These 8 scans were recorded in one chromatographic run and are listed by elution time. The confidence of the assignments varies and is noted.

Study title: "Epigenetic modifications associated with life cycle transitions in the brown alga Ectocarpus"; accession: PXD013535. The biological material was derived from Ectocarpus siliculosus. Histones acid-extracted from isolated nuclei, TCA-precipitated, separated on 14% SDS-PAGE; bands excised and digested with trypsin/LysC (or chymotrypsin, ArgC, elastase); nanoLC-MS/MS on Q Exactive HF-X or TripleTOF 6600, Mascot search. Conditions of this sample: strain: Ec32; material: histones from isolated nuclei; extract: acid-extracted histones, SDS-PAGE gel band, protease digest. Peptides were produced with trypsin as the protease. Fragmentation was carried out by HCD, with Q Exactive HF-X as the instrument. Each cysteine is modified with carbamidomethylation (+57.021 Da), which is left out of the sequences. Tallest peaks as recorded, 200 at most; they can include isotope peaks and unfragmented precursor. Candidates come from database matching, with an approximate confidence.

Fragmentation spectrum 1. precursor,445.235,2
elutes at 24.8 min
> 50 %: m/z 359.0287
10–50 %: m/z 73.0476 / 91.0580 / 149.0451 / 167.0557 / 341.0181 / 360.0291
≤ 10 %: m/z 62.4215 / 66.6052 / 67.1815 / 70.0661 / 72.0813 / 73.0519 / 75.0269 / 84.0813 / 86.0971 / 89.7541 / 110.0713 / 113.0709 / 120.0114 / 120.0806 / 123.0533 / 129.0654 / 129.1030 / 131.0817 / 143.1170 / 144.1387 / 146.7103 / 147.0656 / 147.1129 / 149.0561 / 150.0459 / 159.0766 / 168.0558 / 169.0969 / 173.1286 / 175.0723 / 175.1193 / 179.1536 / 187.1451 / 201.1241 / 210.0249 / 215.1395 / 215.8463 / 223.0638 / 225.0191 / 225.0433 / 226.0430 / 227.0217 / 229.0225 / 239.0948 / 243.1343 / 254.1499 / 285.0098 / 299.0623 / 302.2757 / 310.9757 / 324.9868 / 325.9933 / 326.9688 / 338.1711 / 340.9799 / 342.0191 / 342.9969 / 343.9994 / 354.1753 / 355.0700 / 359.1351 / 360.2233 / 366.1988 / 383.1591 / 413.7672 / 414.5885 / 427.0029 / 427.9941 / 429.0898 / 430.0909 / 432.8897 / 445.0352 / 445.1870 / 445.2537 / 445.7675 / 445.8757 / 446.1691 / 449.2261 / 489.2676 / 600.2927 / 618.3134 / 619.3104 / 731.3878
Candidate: ASLEEAAAK
Match confidence: possible
Fragment matches: {"147.11": "y1", "360.22": "y4", "489.27": "y5", "618.31": "y6", "731.39": "y7", "366.20": "y7++", "159.08": "b2", "129.10": "y1-H2O", "201.12": "y2-NH3", "600.29": "y6-H2O", "254.15": "b3-H2O", "131.08": "a2", "84.08": "imm(K-NH3)", "86.10": "imm(L/I)"}

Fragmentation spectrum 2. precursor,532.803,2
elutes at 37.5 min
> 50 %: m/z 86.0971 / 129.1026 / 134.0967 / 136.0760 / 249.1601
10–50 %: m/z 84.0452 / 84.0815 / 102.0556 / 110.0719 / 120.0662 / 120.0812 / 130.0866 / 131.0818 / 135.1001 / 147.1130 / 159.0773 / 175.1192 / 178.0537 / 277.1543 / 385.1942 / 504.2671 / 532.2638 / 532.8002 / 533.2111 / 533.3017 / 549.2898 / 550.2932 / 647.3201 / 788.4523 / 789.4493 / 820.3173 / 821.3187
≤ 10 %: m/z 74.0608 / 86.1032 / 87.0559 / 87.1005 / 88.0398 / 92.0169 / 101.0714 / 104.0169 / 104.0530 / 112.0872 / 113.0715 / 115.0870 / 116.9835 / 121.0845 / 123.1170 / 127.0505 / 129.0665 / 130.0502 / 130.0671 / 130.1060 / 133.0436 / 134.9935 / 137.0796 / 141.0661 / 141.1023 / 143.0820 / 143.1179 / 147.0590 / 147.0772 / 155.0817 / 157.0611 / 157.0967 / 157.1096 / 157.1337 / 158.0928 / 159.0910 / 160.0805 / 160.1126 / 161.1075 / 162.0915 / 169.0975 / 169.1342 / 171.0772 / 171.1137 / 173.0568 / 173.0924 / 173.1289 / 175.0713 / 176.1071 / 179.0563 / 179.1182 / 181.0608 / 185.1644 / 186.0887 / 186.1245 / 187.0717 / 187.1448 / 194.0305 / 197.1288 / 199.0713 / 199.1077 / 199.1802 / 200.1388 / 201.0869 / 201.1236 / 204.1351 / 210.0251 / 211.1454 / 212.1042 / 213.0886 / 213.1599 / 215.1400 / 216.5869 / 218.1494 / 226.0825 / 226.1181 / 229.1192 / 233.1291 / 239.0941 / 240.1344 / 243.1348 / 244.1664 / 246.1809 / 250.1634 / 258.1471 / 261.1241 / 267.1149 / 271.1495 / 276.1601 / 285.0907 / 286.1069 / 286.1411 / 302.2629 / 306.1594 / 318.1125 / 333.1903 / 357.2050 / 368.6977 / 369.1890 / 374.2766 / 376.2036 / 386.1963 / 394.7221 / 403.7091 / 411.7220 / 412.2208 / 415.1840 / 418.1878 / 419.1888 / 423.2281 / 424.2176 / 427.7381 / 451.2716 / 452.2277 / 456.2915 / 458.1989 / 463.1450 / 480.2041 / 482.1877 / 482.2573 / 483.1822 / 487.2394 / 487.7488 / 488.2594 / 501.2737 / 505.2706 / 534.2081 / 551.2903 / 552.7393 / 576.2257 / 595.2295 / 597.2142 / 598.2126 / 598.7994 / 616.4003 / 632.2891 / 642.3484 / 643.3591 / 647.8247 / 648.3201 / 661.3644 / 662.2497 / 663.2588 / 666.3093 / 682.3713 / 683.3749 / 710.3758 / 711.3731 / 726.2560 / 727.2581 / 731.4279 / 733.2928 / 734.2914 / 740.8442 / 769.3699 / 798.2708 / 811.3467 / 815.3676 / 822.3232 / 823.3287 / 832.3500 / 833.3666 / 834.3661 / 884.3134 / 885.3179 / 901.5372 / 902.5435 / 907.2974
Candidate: YLGDLEKVK
Match confidence: confident
Fragment matches: {"147.11": "y1", "246.18": "y2", "374.28": "y3", "616.40": "y5", "731.43": "y6", "788.45": "y7", "901.54": "y8", "451.27": "y8++", "277.15": "b2", "129.10": "y1-H2O", "130.09": "y1-NH3", "249.16": "a2", "532.80": "p++", "286.14": "int. LGD", "415.18": "int. GDLE", "84.05": "imm(E-H2O)", "84.08": "imm(K-NH3)", "86.10": "imm(L/I)", "88.04": "imm(D)", "102.06": "imm(E)", "136.08": "imm(Y)", "87.10": "imm(L/I) 13C", "137.08": "imm(Y) 13C", "250.16": "a2 13C", "789.45": "y7 13C", "902.54": "y8 13C"}

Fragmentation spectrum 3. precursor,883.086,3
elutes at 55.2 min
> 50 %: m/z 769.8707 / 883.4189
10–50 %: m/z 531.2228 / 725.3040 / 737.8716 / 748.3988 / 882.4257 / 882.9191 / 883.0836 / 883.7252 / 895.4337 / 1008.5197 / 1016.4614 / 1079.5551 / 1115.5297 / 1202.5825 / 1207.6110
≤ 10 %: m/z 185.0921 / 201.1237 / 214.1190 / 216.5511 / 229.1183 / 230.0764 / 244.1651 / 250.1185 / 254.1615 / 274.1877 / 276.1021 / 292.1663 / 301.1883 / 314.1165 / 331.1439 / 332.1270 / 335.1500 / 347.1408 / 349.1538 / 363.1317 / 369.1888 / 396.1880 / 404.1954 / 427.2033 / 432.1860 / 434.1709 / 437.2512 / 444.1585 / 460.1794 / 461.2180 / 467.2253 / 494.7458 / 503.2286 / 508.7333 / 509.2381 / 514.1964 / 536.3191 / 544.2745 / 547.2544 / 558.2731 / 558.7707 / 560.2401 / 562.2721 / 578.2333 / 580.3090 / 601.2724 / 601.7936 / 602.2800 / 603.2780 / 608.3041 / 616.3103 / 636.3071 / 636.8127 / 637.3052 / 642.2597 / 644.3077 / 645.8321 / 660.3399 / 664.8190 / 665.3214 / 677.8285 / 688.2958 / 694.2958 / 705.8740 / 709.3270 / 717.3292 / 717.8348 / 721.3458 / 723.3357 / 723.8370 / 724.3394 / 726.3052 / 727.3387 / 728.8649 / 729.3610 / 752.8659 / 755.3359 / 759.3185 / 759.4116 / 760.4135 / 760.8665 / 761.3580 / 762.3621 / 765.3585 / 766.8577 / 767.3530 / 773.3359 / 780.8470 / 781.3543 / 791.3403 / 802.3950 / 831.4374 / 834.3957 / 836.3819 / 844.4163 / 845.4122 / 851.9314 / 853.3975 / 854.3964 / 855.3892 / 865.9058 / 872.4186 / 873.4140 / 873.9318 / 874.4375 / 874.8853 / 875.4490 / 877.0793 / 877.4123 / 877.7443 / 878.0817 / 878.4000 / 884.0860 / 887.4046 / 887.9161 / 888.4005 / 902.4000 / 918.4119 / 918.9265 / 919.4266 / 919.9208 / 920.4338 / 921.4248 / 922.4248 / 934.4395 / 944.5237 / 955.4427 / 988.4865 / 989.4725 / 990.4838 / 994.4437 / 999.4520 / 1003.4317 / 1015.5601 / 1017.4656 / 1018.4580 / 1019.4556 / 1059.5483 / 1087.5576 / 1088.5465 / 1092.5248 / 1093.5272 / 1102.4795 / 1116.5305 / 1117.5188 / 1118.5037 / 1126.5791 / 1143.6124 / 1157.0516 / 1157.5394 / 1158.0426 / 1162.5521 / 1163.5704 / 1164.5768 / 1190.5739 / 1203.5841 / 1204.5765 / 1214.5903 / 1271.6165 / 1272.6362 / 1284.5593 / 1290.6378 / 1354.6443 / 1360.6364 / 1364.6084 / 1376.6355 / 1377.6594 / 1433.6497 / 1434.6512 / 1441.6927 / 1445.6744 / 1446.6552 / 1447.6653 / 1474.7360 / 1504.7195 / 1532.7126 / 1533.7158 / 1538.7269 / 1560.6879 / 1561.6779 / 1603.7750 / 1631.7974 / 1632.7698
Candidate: FQREVVDNVD[Methyl]CGVVYKFNECR
Match confidence: confident
Fragment matches: {"335.15": "y2", "578.23": "y4", "725.30": "y5", "853.40": "y6", "427.20": "y6++", "1016.46": "y7", "508.73": "y7++", "1115.53": "y8", "558.27": "y8++", "1214.59": "y9", "1271.62": "y10", "636.31": "y10++", "1560.69": "y12", "780.85": "y12++", "887.40": "y14++", "994.44": "y16++", "660.34": "b5", "759.41": "b6", "874.44": "b7", "988.49": "b8", "494.75": "b8++", "1087.56": "b9", "544.27": "b9++", "1376.64": "b11", "1433.65": "b12", "717.33": "b12++", "1532.71": "b13", "766.86": "b13++", "1631.80": "b14", "1092.52": "b18++", "1157.05": "b19++", "836.38": "y6-NH3", "878.40": "y14-H2O++", "1504.72": "a13", "877.08": "p-H2O+++", "877.41": "p-NH3+++", "883.08": "p+++", "509.24": "y7++ 13C", "558.77": "y8++ 13C", "636.81": "y10++ 13C", "717.83": "b12++ 13C", "726.31": "y5 13C", "760.41": "b6 13C", "767.35": "b13++ 13C", "781.35": "y12++ 13C", "854.40": "y6 13C", "877.74": "p-NH3+++ 13C", "878.08": "p-NH3+++ 13C2", "883.42": "p+++ 13C", "1017.47": "y7 13C", "1116.53": "y8 13C", "1434.65": "b12 13C", "1533.72": "b13 13C", "1561.68": "y12 13C"}
Looks chimeric with: VEPSM[Oxidation]QAIM[Oxidation]PDVYVR, charge 2, m/z 883.93; its peaks: b2 229.12, y2 274.19, y3 437.25, y4 536.32, b5 560.24, b6 688.30, y6 748.40, b8 872.42, y7 895.43, y8 1008.52, b9 1019.46, y9 1079.56, y10 1207.61, y11 1354.64, y13 1538.73

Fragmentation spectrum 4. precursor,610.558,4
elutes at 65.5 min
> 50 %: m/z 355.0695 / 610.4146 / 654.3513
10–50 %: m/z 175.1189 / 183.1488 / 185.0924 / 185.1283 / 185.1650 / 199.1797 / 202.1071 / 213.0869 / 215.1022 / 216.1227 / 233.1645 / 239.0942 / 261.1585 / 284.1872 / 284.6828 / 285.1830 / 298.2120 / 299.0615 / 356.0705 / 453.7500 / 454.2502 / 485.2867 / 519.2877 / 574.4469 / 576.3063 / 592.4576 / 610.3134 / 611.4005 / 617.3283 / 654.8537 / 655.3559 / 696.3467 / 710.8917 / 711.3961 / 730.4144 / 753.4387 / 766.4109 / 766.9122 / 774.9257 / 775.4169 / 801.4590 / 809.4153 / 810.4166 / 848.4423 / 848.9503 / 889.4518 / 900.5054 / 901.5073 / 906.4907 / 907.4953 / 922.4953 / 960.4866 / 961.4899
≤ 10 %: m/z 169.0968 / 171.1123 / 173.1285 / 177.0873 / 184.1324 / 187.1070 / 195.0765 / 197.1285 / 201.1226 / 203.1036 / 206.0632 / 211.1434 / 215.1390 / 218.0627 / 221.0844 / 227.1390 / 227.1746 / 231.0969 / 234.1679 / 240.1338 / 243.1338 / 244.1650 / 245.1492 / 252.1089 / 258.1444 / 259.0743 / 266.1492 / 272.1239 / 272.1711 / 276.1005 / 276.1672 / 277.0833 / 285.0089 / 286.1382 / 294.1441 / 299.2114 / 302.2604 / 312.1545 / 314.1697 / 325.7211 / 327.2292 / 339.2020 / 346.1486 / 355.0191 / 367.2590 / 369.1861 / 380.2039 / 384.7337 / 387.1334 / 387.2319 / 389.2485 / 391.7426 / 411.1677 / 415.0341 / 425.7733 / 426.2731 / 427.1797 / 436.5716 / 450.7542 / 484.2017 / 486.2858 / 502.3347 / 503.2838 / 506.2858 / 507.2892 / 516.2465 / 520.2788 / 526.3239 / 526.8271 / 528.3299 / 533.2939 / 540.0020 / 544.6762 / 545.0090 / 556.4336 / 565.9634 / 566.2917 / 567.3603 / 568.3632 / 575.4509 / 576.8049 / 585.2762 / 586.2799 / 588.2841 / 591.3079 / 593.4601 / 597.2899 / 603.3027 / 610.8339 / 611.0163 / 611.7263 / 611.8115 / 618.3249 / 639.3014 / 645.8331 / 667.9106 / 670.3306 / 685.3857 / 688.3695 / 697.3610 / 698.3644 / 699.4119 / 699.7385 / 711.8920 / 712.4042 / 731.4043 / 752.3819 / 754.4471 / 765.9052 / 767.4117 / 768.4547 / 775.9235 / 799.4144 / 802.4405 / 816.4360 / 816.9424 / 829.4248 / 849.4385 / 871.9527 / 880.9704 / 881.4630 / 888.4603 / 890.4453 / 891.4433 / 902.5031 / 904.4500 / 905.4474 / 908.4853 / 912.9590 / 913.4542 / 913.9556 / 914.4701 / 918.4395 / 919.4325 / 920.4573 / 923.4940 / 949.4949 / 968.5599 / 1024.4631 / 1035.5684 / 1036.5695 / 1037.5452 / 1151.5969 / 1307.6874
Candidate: ETVDGLEM[Oxidation]QIGVNHFGGHLLTR
Match confidence: confident
Fragment matches: {"175.12": "y1", "276.17": "y2", "389.25": "y3", "502.33": "y4", "753.44": "y7", "900.51": "y8", "450.75": "y8++", "519.29": "y9++", "1151.60": "y10", "576.31": "y10++", "1307.69": "y12", "654.35": "y12++", "436.57": "y12+++", "710.89": "y13++", "774.93": "y14++", "848.44": "y15++", "565.96": "y15+++", "912.96": "y16++", "231.10": "b2", "617.33": "y11-NH3++", "645.83": "y12-NH3++", "765.91": "y14-H2O++", "766.41": "y14-NH3++", "816.44": "y15-CH4SO++", "904.45": "y16-NH3++", "960.49": "y17-H2O++", "213.09": "b2-H2O", "312.15": "b3-H2O", "427.18": "b4-H2O", "484.20": "b5-H2O", "597.29": "b6-H2O", "203.10": "a2", "252.11": "int. GGH", "272.12": "int. VDG", "286.14": "int. DGL", "576.80": "y10++ 13C", "654.85": "y12++ 13C", "655.36": "y12++ 13C2", "711.40": "y13++ 13C", "711.89": "y13++ 13C2", "754.45": "y7 13C", "766.91": "y14-NH3++ 13C", "767.41": "y14-NH3++ 13C2", "816.94": "y15-CH4SO++ 13C", "848.95": "y15++ 13C", "901.51": "y8 13C", "902.50": "y8 13C2", "913.45": "y16++ 13C", "913.96": "y16++ 13C2"}

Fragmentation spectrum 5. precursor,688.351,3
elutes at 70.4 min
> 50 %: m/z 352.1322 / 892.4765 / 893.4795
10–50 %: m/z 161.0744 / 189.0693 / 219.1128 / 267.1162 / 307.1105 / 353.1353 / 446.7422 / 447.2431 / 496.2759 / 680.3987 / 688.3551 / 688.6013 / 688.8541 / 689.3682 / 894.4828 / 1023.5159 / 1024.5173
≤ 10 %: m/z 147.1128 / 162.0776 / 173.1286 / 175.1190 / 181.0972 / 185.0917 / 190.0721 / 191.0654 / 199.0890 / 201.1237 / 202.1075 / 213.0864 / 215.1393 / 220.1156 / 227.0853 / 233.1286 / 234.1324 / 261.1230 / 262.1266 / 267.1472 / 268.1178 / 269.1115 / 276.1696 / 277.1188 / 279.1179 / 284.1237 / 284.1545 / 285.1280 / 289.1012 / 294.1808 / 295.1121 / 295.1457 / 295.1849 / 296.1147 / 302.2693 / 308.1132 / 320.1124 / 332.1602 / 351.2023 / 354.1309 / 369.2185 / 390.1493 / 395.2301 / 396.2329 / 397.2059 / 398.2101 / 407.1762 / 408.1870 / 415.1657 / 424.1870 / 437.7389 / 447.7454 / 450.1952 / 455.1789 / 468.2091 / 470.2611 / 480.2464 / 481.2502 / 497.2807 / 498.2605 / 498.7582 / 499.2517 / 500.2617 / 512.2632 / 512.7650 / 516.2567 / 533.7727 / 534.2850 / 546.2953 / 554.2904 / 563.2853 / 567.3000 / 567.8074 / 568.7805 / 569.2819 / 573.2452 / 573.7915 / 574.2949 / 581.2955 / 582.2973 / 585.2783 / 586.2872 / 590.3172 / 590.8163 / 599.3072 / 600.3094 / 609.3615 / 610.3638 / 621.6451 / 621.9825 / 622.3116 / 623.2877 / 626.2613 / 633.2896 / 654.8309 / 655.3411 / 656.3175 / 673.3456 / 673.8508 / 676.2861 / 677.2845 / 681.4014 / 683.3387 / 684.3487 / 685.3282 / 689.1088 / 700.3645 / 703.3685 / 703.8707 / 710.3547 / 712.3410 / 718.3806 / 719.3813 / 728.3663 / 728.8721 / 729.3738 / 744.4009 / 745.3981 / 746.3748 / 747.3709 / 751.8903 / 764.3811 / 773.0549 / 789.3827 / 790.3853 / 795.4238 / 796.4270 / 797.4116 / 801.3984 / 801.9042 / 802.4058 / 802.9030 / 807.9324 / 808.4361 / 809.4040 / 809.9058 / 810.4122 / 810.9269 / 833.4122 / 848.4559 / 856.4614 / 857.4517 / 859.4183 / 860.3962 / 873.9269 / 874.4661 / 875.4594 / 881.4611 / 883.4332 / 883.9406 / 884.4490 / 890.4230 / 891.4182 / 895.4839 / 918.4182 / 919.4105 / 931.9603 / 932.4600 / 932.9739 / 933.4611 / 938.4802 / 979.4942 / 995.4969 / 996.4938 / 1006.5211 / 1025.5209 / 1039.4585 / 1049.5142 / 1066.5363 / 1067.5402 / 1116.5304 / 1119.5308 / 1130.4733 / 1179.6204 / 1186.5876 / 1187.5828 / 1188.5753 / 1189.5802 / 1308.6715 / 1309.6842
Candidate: TVPYFFELAGGHPTVASGGR
Match confidence: probable
Fragment matches: {"175.12": "y1", "546.30": "y6", "744.40": "y8", "881.46": "y9", "938.48": "y10", "995.50": "y11", "498.26": "y11++", "1066.54": "y12", "533.77": "y12++", "1179.62": "y13", "590.32": "y13++", "1308.67": "y14", "654.83": "y14++", "728.37": "y15++", "801.90": "y16++", "883.43": "y17++", "931.96": "y18++", "621.65": "y18+++", "201.12": "b2", "1049.51": "y12-NH3", "979.49": "b8-H2O", "173.13": "a2", "498.76": "y11++ 13C", "590.82": "y13++ 13C", "621.98": "y18+++ 13C", "622.31": "y18+++ 13C2", "728.87": "y15++ 13C", "729.37": "y15++ 13C2", "745.40": "y8 13C", "802.41": "y16++ 13C", "802.90": "y16++ 13C2", "883.94": "y17++ 13C", "884.45": "y17++ 13C2", "932.46": "y18++ 13C", "996.49": "y11 13C", "1067.54": "y12 13C", "1309.68": "y14 13C"}
Looks chimeric with: GMYMPDAITTFK, charge 2, m/z 687.83; its peaks: y1 147.11, b2 189.07, y2 294.18, b3 352.13, y3 395.23, y4 496.28, y5 609.36, y6 680.40, y7 795.42, y8 892.48, y9 1023.52, y10 1186.59

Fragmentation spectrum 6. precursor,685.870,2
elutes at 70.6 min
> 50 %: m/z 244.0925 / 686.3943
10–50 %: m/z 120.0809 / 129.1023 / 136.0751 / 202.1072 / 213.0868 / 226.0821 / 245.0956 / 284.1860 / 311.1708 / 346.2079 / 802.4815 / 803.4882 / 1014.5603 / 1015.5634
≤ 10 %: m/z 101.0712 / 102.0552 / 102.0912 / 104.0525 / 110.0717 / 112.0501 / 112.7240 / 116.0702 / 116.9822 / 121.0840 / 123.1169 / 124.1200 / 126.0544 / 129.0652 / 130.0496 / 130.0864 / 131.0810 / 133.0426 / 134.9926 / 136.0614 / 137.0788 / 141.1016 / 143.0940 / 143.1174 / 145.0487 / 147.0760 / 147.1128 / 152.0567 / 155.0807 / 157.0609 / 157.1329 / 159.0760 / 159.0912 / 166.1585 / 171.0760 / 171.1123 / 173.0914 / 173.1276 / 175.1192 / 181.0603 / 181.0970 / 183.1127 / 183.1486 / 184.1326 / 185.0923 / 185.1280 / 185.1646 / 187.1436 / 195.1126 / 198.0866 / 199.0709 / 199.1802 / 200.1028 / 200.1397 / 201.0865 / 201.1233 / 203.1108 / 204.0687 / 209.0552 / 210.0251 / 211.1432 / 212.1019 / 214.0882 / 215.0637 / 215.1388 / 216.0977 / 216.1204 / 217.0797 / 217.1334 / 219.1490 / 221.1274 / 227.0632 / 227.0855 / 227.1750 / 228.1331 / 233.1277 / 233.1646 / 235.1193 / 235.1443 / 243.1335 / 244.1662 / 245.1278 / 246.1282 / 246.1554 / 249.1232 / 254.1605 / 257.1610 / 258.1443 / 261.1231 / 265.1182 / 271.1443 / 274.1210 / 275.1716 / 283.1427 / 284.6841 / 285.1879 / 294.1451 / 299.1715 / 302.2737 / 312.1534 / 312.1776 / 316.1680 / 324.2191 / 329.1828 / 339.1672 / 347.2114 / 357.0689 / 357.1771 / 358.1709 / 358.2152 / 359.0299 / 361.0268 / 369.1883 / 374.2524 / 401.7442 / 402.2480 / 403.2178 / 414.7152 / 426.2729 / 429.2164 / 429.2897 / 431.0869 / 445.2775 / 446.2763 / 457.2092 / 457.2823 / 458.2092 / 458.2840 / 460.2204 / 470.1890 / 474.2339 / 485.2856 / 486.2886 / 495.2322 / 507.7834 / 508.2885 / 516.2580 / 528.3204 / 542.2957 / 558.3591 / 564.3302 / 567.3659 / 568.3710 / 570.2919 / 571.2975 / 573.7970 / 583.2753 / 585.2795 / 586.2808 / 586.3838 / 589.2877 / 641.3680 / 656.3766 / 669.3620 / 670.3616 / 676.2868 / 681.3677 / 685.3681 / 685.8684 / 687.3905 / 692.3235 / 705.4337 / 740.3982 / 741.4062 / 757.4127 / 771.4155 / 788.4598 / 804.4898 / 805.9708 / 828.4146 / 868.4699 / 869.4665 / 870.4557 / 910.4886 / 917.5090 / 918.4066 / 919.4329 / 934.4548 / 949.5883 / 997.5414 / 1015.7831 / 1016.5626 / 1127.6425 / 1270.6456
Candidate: ENIPDPFLVAQK
Match confidence: confident
Fragment matches: {"147.11": "y1", "275.17": "y2", "346.21": "y3", "445.28": "y4", "558.36": "y5", "705.43": "y6", "802.48": "y7", "401.74": "y7++", "917.51": "y8", "1014.56": "y9", "507.78": "y9++", "1127.64": "y10", "564.33": "y10++", "244.09": "b2", "357.18": "b3", "129.10": "y1-H2O", "130.09": "y1-NH3", "257.16": "y2-H2O", "258.14": "y2-NH3", "997.54": "y9-NH3", "226.08": "b2-H2O", "227.06": "b2-NH3", "339.17": "b3-H2O", "102.06": "a1", "216.10": "a2", "329.18": "a3", "685.87": "p++", "143.12": "int. VA-CO", "171.11": "int. VA", "183.15": "int. IP-CO", "185.09": "int. PD-CO", "200.10": "int. AQ", "200.14": "int. NI-CO", "211.14": "int. IP", "213.09": "int. PD", "217.13": "int. PF-CO", "228.13": "int. NI", "245.13": "int. PF", "299.17": "int. VAQ", "358.22": "int. PFL", "457.21": "int. PDPF", "457.28": "int. PFLV", "528.32": "int. PFLVA", "570.29": "int. PDPFL", "656.38": "int. PFLVAQ", "669.36": "int. PDPFLV", "101.07": "imm(Q)", "120.08": "imm(F)", "121.08": "imm(F) 13C", "214.09": "int. PD 13C", "227.09": "b2-H2O 13C", "245.10": "b2 13C", "347.21": "y3 13C", "402.25": "y7++ 13C", "446.28": "y4 13C", "458.21": "int. PDPF 13C", "458.28": "int. PFLV 13C", "508.29": "y9++ 13C", "571.30": "int. PDPFL 13C", "670.36": "int. PDPFLV 13C", "803.49": "y7 13C", "804.49": "y7 13C2", "1015.56": "y9 13C", "1016.56": "y9 13C2"}

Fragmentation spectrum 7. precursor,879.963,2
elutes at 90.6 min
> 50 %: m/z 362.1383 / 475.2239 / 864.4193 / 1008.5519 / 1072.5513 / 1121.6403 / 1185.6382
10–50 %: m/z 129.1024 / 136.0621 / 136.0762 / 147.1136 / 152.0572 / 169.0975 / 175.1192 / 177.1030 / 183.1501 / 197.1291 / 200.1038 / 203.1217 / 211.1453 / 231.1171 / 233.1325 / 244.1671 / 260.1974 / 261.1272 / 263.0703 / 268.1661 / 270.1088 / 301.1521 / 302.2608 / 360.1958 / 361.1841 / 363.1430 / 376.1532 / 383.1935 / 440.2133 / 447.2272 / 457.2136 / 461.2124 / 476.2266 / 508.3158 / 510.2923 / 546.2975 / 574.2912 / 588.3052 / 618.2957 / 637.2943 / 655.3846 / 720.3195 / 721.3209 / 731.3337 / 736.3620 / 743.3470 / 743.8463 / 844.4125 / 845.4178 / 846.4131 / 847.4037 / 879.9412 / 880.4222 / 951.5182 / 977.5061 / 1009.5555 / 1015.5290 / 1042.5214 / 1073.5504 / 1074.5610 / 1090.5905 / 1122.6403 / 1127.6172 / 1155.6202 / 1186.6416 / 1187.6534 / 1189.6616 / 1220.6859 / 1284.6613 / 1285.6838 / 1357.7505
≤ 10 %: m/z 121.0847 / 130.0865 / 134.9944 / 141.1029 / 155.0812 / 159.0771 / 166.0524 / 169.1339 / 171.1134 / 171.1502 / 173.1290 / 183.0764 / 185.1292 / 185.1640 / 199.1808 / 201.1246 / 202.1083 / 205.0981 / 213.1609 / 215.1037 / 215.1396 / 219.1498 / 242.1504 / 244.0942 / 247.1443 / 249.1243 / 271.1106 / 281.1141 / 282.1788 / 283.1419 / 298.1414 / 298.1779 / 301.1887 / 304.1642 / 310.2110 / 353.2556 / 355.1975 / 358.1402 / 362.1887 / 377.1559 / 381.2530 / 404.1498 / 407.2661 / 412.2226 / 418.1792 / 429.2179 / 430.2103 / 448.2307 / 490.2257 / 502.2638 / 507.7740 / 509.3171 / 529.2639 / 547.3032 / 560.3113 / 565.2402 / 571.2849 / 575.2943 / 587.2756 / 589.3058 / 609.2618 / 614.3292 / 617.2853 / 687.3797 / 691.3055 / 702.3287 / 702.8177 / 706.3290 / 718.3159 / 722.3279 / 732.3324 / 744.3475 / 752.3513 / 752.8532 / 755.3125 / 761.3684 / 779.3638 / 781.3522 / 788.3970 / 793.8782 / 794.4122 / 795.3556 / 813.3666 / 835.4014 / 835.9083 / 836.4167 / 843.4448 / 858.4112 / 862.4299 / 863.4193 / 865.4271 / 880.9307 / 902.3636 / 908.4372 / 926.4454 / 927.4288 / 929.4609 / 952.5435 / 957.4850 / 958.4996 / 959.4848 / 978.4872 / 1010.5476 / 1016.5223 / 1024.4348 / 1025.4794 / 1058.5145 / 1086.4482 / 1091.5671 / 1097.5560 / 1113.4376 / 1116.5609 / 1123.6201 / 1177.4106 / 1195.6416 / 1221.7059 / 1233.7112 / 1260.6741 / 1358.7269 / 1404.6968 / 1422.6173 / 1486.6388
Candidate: VDM[Oxidation]LVIGGGM[Oxidation]VFTFLK
Match confidence: confident
Fragment matches: {"147.11": "y1", "260.20": "y2", "407.27": "y3", "508.32": "y4", "655.38": "y5", "1015.53": "y9", "1072.55": "y10", "1185.64": "y11", "215.10": "b2", "362.14": "b3", "475.22": "b4", "574.29": "b5", "687.38": "b6", "129.10": "y1-H2O", "130.09": "y1-NH3", "1008.55": "y10-CH4SO", "1121.64": "y11-CH4SO", "298.14": "b3-CH4SO", "457.21": "b4-H2O", "510.29": "b5-CH4SO", "447.23": "a4", "546.30": "a5", "360.20": "int. M[Oxidation]LV", "376.15": "int. DM[Oxidation]L", "363.14": "b3 13C", "377.16": "int. DM[Oxidation]L 13C", "448.23": "a4 13C", "476.23": "b4 13C", "509.32": "y4 13C", "547.30": "a5 13C", "575.29": "b5 13C", "1009.56": "y10-CH4SO 13C", "1073.55": "y10 13C", "1074.56": "y10 13C2", "1122.64": "y11-CH4SO 13C", "1186.64": "y11 13C", "1187.65": "y11 13C2"}

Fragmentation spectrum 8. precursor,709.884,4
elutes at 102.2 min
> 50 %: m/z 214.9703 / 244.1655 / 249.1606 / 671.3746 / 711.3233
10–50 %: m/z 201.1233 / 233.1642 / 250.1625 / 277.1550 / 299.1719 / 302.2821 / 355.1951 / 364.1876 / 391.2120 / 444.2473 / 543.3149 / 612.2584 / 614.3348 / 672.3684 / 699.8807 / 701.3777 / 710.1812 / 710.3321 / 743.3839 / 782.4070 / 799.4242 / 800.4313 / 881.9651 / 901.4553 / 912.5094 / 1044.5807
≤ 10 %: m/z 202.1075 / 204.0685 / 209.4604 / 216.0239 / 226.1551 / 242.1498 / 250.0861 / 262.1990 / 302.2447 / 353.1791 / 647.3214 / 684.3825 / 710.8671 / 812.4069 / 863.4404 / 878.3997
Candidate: YLSPSVAGFLLQKELDYLQGAVAEPK
Match confidence: probable
Fragment matches: {"244.17": "y2", "444.25": "y4", "543.31": "y5", "671.37": "y7", "799.42": "y8", "912.51": "y9", "277.16": "b2", "364.19": "b3", "226.16": "y2-H2O", "355.20": "y3-H2O", "782.41": "y8-NH3", "391.21": "y8-H2O++", "249.16": "a2", "201.12": "int. LS", "242.15": "int. LQ", "299.17": "int. LQG", "250.16": "a2 13C", "800.43": "y8 13C"}